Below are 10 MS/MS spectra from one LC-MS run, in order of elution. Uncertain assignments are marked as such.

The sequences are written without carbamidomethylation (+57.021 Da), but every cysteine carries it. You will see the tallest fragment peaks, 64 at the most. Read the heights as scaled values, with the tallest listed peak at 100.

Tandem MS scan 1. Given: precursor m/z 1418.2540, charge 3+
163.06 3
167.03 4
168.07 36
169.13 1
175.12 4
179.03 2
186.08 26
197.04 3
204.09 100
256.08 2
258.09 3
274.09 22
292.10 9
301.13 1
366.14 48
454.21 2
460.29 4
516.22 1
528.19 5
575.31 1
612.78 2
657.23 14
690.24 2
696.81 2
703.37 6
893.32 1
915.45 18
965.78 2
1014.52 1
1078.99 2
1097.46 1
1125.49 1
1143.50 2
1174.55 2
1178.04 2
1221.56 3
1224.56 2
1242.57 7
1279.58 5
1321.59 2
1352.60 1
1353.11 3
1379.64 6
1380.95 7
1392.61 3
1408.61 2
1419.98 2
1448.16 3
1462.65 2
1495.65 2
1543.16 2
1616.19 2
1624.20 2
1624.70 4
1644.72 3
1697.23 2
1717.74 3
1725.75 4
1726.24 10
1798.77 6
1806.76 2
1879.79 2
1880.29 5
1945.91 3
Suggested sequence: GLTFQQN(+1897.68)ASSM(+15.99)CVPDQDTAIR [90%]
Marked peaks: oxonium HexNAc-2H2O 168.07; y1+ 175.12; oxonium HexNAc-H2O 186.08; oxonium HexNAc 204.09; oxonium NeuAc-H2O 274.09; oxonium NeuAc 292.10; oxonium HexHexNAc 366.14; y4+ 460.29; oxonium Hex2HexNAc 528.19; y5+ 575.31; oxonium HexHexNAcNeuAc 657.23; y6+ 703.37; y8+ 915.45; y9+ 1014.52; y10+ 1174.55; Y0++ 1178.04; Y1++ 1279.58; y11+ 1321.59; Y1+Fuc++ 1352.60; Y1+Fuc++ isotope 1353.11; y12+ 1408.61; y13+ 1495.65; Y4++ 1543.16; Y5++ 1624.20; Y5++ isotope 1624.70

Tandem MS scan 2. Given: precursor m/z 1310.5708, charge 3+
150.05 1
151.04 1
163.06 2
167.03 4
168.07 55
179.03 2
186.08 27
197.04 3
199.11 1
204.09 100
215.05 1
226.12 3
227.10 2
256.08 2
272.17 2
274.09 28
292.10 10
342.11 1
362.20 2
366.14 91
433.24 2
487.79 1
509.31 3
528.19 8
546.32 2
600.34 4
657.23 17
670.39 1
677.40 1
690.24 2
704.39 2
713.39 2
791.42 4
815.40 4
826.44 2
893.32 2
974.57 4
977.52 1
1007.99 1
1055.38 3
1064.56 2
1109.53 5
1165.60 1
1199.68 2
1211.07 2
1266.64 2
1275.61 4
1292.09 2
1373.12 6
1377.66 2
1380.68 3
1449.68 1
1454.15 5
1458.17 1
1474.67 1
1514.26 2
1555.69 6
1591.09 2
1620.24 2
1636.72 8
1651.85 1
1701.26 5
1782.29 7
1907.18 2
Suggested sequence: VIDFNCTTSSVSSALANTK, glycosylated (about 1915 Da of glycan, composition uncertain) [90%]
Marked peaks: oxonium HexNAc-2H2O 168.07; oxonium HexNAc-H2O 186.08; oxonium HexNAc 204.09; y3+ 362.20; oxonium HexHexNAc 366.14; y4+ 433.24; oxonium Hex2HexNAc 528.19; y5+ 546.32; y7+ 704.39; y8+ 791.42; y10+ 977.52; Y0++ 1007.99; y11+ 1064.56; Y1++ 1109.53; y12+ 1165.60; Y2++ 1211.07; y13+ 1266.64; Y3++ 1292.09; Y4++ 1373.12; Y5++ 1454.15

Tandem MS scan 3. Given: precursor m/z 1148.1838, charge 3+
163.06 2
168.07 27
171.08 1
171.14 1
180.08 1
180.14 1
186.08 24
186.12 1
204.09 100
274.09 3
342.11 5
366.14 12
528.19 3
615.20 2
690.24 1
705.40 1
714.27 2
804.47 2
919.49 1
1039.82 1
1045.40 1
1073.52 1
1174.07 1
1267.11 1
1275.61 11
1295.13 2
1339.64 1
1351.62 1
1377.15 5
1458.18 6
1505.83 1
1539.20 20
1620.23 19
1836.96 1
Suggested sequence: LAGKPTHVN(+1095.40)VSVVMAEVDGTCY [90%]
Marked peaks: oxonium HexNAc-2H2O 168.07; oxonium HexNAc-H2O 186.08; int(GK) 186.12; oxonium HexNAc 204.09; y2+ 342.11; oxonium HexHexNAc 366.14; oxonium Hex2HexNAc 528.19; y5+ 615.20; b7+ 705.40; y6+ 714.27; b8+ 804.47; y9+ 1045.40; Y0++ 1174.07; Y1++ 1275.61; Y2++ 1377.15; Y3++ 1458.18; Y4++ 1539.20; Y5++ 1620.23

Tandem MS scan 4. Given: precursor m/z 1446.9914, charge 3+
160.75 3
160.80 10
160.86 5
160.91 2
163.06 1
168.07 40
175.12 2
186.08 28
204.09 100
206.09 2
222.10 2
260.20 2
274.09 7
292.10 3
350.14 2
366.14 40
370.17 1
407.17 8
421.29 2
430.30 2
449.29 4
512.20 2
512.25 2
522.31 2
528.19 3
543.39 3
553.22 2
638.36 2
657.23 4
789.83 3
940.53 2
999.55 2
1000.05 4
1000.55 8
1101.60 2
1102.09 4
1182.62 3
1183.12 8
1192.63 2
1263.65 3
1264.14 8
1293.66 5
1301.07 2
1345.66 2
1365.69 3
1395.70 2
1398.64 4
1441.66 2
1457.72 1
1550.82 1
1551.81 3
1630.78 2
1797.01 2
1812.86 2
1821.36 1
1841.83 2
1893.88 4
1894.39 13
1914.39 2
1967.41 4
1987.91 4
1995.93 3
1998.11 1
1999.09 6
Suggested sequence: none found

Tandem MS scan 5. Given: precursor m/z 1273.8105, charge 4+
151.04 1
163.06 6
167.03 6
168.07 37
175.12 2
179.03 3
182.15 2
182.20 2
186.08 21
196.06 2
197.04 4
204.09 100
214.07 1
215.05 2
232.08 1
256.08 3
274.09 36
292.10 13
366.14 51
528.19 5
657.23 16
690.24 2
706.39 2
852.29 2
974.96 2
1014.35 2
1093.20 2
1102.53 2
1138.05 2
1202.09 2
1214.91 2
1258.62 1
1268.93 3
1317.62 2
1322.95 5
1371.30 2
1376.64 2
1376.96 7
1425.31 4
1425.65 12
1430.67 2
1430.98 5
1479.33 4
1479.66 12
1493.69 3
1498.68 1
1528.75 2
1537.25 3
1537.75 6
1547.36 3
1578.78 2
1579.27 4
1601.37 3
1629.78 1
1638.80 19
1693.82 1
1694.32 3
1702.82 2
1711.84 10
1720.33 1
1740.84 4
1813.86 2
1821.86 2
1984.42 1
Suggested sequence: VN(+2018.71)GTWLQAGVVSWGEGCAQPNRPGIYTR [90%]
Marked peaks: oxonium HexNAc-2H2O 168.07; y1+ 175.12; oxonium HexNAc-H2O 186.08; oxonium HexNAc 204.09; oxonium NeuAc-H2O 274.09; oxonium NeuAc 292.10; oxonium HexHexNAc 366.14; oxonium Hex2HexNAc 528.19; oxonium HexHexNAcNeuAc 657.23; y6+ 706.39; y17++ 974.96; y20++ 1102.53; y21++ 1138.05; y22++ 1202.09; y23++ 1258.62; Y0++ 1537.25; Y0++ isotope 1537.75; Y1++ 1638.80

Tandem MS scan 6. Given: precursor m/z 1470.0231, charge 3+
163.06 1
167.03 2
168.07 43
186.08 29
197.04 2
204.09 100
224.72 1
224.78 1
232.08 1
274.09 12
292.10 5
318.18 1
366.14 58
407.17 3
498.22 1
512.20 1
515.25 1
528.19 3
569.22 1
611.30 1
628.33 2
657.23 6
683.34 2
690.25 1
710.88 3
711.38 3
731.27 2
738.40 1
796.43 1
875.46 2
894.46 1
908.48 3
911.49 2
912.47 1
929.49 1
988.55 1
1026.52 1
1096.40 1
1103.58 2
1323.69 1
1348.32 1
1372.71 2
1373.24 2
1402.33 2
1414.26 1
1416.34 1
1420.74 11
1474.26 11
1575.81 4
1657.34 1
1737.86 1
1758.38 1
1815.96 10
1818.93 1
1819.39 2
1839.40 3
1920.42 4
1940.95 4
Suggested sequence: IADTNITSIPQGLPPSLTELHLDGNK plus an N-glycan near 1664 Da; its composition is open [90%]
Marked peaks: oxonium HexNAc-2H2O 168.07; oxonium HexNAc-H2O 186.08; oxonium HexNAc 204.09; y3+ 318.18; oxonium HexHexNAc 366.14; b5-NH3+ 498.22; b5+ 515.25; oxonium Hex2HexNAc 528.19; b6-NH3+ 611.30; b6+ 628.33; y6+ 683.34; y13++ 710.88; y13++ isotope 711.38; y7+ 796.43; y17++ 908.48; b9-H2O+ 911.49; b9-NH3+ 912.47; b9+ 929.49; y9+ 1026.52; y12+ 1323.69; Y0++ 1372.71; y13+ 1420.74; Y1++ 1474.26; Y2++ 1575.81; Y4++ 1737.86; y17+ 1815.96

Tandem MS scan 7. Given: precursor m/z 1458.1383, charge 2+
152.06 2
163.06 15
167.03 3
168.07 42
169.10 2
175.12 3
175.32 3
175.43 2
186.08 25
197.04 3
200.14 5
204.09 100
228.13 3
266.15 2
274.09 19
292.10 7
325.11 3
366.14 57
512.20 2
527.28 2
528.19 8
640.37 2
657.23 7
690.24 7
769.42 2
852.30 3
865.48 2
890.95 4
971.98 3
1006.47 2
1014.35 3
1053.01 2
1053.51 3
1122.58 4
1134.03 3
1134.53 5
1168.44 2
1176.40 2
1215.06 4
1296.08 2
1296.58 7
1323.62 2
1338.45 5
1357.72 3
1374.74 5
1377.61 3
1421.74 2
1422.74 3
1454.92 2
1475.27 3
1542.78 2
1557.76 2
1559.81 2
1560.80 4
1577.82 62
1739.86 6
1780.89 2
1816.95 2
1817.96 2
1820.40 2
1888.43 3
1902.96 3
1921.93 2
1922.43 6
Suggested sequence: NILDALMLNTTR plus an N-glycan near 1541 Da; its composition is open [90%]
Marked peaks: oxonium HexNAc-2H2O 168.07; y1+ 175.12; oxonium HexNAc-H2O 186.08; a2+ 200.14; oxonium HexNAc 204.09; b2+ 228.13; oxonium HexHexNAc 366.14; b5+ 527.28; oxonium Hex2HexNAc 528.19; b6+ 640.37; Y2++ 890.95; Y3++ 971.98; Y4++ 1053.01; Y4++ isotope 1053.51; Y5++ 1134.03; Y5++ isotope 1134.53; Y0+ 1374.74; Y1+ 1577.82; Y2+ 1780.89

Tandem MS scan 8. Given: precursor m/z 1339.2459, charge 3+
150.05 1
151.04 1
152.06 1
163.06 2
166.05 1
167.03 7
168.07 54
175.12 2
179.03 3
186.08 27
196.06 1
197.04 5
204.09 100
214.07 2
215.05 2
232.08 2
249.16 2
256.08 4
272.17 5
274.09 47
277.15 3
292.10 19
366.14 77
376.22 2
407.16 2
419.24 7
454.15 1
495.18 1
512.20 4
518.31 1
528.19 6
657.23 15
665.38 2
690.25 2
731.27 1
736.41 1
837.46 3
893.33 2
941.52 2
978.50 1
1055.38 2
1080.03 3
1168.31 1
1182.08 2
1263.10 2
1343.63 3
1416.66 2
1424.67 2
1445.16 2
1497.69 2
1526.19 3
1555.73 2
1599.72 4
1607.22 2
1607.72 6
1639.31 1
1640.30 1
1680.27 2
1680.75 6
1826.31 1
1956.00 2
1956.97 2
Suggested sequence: IYVLDGTQN(+2059.73)DTAFVFPR [90%]
Marked peaks: oxonium HexNAc-2H2O 168.07; y1+ 175.12; oxonium HexNAc-H2O 186.08; oxonium HexNAc 204.09; a2+ 249.16; y2+ 272.17; oxonium NeuAc-H2O 274.09; b2+ 277.15; oxonium NeuAc 292.10; oxonium HexHexNAc 366.14; b3+ 376.22; y3+ 419.24; oxonium HexHexNAcFuc 512.20; y4+ 518.31; oxonium Hex2HexNAc 528.19; oxonium HexHexNAcNeuAc 657.23; y5+ 665.38; y6+ 736.41; y7+ 837.46; Y0++ 978.50; Y1++ 1080.03; Y4++ 1343.63; Y0+ 1956.00

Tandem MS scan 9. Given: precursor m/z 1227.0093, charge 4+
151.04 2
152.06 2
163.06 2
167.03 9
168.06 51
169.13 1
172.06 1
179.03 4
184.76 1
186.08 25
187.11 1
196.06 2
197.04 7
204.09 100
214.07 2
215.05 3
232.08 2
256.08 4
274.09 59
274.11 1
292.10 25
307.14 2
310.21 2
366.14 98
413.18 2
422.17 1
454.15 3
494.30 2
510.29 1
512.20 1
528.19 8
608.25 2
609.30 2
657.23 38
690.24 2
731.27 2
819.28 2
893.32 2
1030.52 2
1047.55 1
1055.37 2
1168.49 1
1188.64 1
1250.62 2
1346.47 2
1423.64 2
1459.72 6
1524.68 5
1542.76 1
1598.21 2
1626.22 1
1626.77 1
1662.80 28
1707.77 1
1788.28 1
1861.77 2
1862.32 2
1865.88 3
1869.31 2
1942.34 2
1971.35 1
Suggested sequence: none found

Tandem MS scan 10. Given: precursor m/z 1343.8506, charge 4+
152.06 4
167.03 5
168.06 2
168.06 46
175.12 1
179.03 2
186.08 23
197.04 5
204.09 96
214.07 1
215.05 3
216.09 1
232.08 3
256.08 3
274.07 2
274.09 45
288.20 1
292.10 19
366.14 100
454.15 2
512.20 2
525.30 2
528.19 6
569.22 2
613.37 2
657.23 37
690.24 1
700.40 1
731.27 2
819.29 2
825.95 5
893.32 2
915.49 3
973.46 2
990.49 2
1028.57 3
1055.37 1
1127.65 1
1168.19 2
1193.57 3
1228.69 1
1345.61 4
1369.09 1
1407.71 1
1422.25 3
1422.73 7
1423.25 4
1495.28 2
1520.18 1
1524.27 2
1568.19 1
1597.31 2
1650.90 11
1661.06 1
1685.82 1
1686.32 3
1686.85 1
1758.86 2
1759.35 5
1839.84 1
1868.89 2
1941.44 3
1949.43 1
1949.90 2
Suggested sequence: SNYTPITNVPPEVTVLTNSPVELR plus an N-glycan near 2732 Da; its composition is open [90%]
Marked peaks: oxonium HexNAc-2H2O 168.06; y1+ 175.12; oxonium HexNAc-H2O 186.08; oxonium HexNAc 204.09; oxonium NeuAc-H2O 274.09; y2+ 288.20; oxonium NeuAc 292.10; oxonium HexHexNAc 366.14; int(PITNV) 525.30; oxonium Hex2HexNAc 528.19; y5+ 613.37; oxonium HexHexNAcNeuAc 657.23; y6+ 700.40; y15++ 825.95; y8+ 915.49; b9-NH3+ 973.46; b9+ 990.49; y9+ 1028.57; y10+ 1127.65; y11+ 1228.69; Y1++ 1422.25; y15+ 1650.90; Y4++ 1685.82; Y4++ isotope 1686.32

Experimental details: The proteins underwent trypsin digestion. Frag. method: HCD.